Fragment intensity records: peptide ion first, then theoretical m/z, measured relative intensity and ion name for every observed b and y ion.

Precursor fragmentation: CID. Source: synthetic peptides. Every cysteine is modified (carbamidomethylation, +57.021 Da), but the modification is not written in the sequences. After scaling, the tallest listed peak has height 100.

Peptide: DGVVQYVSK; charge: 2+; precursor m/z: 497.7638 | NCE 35
173.056 ... 3% "b2", 234.145 ... 10% "y2", 272.124 ... 33% "b3", 333.213 ... 4% "y3", 362.205 ... 4% "y6++", 371.193 ... 13% "b4",
411.740 ... 8% "y7++", 440.250 ... 2% "y8++", 624.335 ... 39% "y5", 662.314 ... 3% "b6", 723.404 ... 100% "y6", 761.383 ... 9% "b7",
822.472 ... 3% "y7", 848.415 ... 4% "b8"

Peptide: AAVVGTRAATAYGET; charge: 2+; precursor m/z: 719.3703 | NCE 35
242.150 ... 2% "b3", 249.108 ... 2% "y2", 306.130 ... 9% "y3", 341.218 ... 3% "b4", 398.240 ... 1% "b5", 469.193 ... 39% "y4",
470.230 ... 7% "y9++", 485.277 ... 5% "b11++", 499.287 ... 1% "b6", 540.230 ... 20% "y5", 566.809 ... 22% "b12++", 595.320 ... 11% "b13++",
598.799 ... 8% "y12++", 641.278 ... 44% "y6", 648.333 ... 3% "y13++", 655.389 ... 13% "b7", 659.841 ... 55% "b14++", 683.852 ... 3% "y14++",
712.315 ... 1% "y7", 726.426 ... 7% "b8", 783.352 ... 6% "y8", 797.463 ... 69% "b9", 898.510 ... 43% "b10", 939.453 ... 2% "y9",
969.548 ... 100% "b11", 1040.501 ... 3% "y10", 1097.522 ... 10% "y11", 1132.611 ... 78% "b12", 1189.632 ... 8% "b13", 1196.591 ... 2% "y12",
1318.675 ... 1% "b14"

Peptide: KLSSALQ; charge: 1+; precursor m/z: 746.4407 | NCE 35
242.186 ... 2% "b2", 260.160 ... 3% "y2", 329.218 ... 4% "b3", 331.198 ... 8% "y3", 416.250 ... 2% "b4", 418.230 ... 2% "y4",
487.287 ... 28% "b5", 505.262 ... 6% "y5", 600.372 ... 100% "b6", 618.346 ... 13% "y6"

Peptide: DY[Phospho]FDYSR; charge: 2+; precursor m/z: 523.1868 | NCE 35
175.119 ... 7% "y1", 262.151 ... 22% "y2", 359.064 ... 63% "b2", 425.214 ... 28% "y3", 465.673 ... 3% "y6++", 506.132 ... 16% "b3",
540.241 ... 32% "y4", 621.159 ... 18% "b4", 687.310 ... 100% "y5", 784.223 ... 7% "b5", 871.255 ... 5% "b6", 930.339 ... 1% "y6"

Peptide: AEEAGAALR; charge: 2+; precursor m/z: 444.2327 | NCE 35
175.119 ... 7% "y1", 201.087 ... 70% "b2", 244.153 ... 1% "y5++", 288.203 ... 12% "y2", 330.130 ... 30% "b3", 344.193 ... 11% "y7++",
359.240 ... 29% "y3", 401.167 ... 43% "b4", 408.714 ... 4% "y8++", 430.277 ... 16% "y4", 458.188 ... 6% "b5", 487.299 ... 80% "y5",
529.225 ... 14% "b6", 558.336 ... 52% "y6", 600.262 ... 7% "b7", 687.378 ... 100% "y7", 713.346 ... 7% "b8"

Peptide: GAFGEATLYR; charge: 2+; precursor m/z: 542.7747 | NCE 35
175.119 ... 3% "y1", 276.134 ... 8% "b3", 333.156 ... 7% "b4", 338.182 ... 35% "y2", 405.211 ... 2% "y7++", 451.266 ... 21% "y3",
462.198 ... 19% "b5", 478.745 ... 100% "y8++", 514.264 ... 2% "y9++", 533.235 ... 61% "b6", 552.314 ... 34% "y4", 623.351 ... 44% "y5",
634.283 ... 12% "b7", 747.367 ... 22% "b8", 752.394 ... 18% "y6", 809.415 ... 41% "y7", 910.430 ... 10% "b9", 956.484 ... 5% "y8"

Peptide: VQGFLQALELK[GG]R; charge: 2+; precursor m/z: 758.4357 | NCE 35
228.134 ... 10% "b2", 285.156 ... 13% "b3", 417.257 ... 52% "y2", 432.224 ... 15% "b4", 486.285 ... 3% "y7++", 530.341 ... 67% "y3",
542.827 ... 10% "y8++", 545.308 ... 20% "b5", 616.362 ... 17% "y9++", 644.872 ... 87% "y10++", 659.383 ... 100% "y4", 671.380 ... 8% "b11++",
673.367 ... 27% "b6", 708.902 ... 24% "y11++", 744.404 ... 27% "b7", 772.468 ... 74% "y5", 843.505 ... 86% "y6", 857.488 ... 30% "b8",
971.563 ... 78% "y7", 986.531 ... 25% "b9", 1084.647 ... 75% "y8", 1099.615 ... 19% "b10", 1231.716 ... 6% "y9", 1288.737 ... 48% "y10",
1341.753 ... 22% "b11"

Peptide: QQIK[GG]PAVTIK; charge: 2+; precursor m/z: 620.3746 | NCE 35
361.245 ... 2% "y3", 435.774 ... 1% "y7++", 492.316 ... 1% "y8++", 612.346 ... 100% "b4", 628.403 ... 9% "y6", 870.541 ... 1% "y7"

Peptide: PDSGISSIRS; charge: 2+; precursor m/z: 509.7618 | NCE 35
213.087 ... 18% "b2", 262.151 ... 5% "y2", 300.119 ... 10% "b3", 357.140 ... 8% "b4", 375.235 ... 5% "y3", 457.241 ... 39% "b9++",
462.267 ... 17% "y4", 470.225 ... 18% "b5", 549.299 ... 100% "y5", 557.257 ... 4% "b6", 644.289 ... 1% "b7", 662.383 ... 14% "y6",
719.405 ... 20% "y7", 806.437 ... 53% "y8", 913.474 ... 2% "b9", 921.464 ... 18% "y9"